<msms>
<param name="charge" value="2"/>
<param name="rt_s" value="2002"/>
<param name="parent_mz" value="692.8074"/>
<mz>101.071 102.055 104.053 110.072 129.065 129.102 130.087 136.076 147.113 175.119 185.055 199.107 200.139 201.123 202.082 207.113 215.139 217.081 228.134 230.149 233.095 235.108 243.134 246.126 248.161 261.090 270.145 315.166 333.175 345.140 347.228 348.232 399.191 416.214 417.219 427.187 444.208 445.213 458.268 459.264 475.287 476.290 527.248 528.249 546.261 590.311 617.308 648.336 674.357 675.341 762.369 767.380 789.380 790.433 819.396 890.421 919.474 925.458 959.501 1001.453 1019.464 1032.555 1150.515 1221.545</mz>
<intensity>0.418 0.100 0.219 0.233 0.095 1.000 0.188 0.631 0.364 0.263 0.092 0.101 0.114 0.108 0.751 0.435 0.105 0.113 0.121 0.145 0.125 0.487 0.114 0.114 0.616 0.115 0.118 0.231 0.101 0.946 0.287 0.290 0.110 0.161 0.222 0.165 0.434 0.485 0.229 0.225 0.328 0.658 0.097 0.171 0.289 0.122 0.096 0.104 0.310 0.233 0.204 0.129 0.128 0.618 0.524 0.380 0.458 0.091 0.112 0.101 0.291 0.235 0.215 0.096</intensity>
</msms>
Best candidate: YAMETNDNLGEK
Posterior probability: 99%
Mods: none
Theoretical neutral mass: 1383.5976 Da
Intensity explained: 36%
Backbone bonds with an ion: 8 of 11
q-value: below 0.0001
Neutral mass: 1383.600 Da
Fragment ions:
y1-H2O	129.10
int ETN	345.14
imm Y	136.08
b2	235.11
a2	207.11
y8	890.42
y1	147.11
y9	1019.46
y6	675.34
y3-H2O	315.17
imm M	104.05
y10	1150.52
y1-NH3	130.09
y7	789.38
y3	333.18
y9-H2O	1001.45
imm E	102.06
y11	1221.55

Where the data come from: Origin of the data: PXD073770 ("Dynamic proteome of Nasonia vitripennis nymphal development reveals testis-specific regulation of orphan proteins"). This sample is of Nasonia vitripennis origin. Proteins were cut into peptides with trypsin. Instrument = Q Exactive HF.